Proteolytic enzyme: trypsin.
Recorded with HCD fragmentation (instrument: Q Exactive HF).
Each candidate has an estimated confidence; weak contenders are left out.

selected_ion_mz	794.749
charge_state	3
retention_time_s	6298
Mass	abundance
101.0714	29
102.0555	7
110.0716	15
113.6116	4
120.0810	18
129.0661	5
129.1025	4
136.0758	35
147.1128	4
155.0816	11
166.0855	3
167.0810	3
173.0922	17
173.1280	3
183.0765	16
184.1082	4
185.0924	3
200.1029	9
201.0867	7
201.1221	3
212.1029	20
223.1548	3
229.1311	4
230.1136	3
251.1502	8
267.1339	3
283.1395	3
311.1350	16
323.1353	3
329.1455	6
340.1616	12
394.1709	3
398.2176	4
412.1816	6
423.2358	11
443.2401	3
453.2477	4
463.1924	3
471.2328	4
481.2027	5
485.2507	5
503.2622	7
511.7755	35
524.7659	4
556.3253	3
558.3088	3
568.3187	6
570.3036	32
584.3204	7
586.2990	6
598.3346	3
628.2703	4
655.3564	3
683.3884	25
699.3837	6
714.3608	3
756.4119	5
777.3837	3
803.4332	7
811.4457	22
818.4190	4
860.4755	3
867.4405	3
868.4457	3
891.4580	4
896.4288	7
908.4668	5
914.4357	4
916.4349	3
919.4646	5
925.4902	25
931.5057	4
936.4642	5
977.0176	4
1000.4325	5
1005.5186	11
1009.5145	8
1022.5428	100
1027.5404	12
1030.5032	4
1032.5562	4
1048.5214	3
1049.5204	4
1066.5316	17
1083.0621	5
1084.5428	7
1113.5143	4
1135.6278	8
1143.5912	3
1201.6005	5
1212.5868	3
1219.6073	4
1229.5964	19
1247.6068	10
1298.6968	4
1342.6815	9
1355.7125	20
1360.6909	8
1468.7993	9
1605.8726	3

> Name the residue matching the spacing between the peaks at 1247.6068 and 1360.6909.
The gap is 113.0841, which matches leucine or isoleucine (L/I), residue mass 113.0841.

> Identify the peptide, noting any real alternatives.
EAQTSFLHLGYLPNQLFRTF (99%)

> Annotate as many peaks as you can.
- 166.0855: y1+
- 267.1339: y2+
- 423.2358: y3+
- 570.3036: y4+
- 683.3884: y5+
- 811.4457: y6+
- 925.4902: y7+
- 1022.5428: y8+
- 511.7755: y8++
- 1135.6278: y9+
- 568.3187: y9++
- 1298.6968: y10+
- 1355.7125: y11+
- 1468.7993: y12+
- 803.4332: y13++
- 977.0176: y16++
- 201.0867: b2+
- 329.1455: b3+
- 777.3837: b7+
- 914.4357: b8+
- 1084.5428: b10+
- 1247.6068: b11+
- 1360.6909: b12+
- 908.4668: y7-NH3+
- 1005.5186: y8-NH3+
- 503.2622: y8-NH3++
- 1083.0621: y18-NH3++
- 183.0765: b2-H2O+
- 311.1350: b3-H2O+
- 412.1816: b4-H2O+
- 896.4288: b8-H2O+
- 1009.5145: b9-H2O+
- 1066.5316: b10-H2O+
- 1229.5964: b11-H2O+
- 1342.6815: b12-H2O+
- 102.0555: a1+
- 173.0922: a2+
- 1219.6073: a11+
- 184.1082: internal-PN-CO
- 200.1029: internal-AQ
- 212.1029: internal-PN
- 223.1548: internal-LH-CO
- 230.1136: internal-QT
- 251.1502: internal-LH
- 340.1616: internal-PNQ
- 398.2176: internal-FLH
- 453.2477: internal-LPNQ
- 471.2328: internal-HLGY
- 485.2507: internal-SFLH
- 756.4119: internal-PNQLFR
- 101.0714: imm. Q
- 110.0716: imm. H
- 120.0810: imm. F
- 136.0758: imm. Y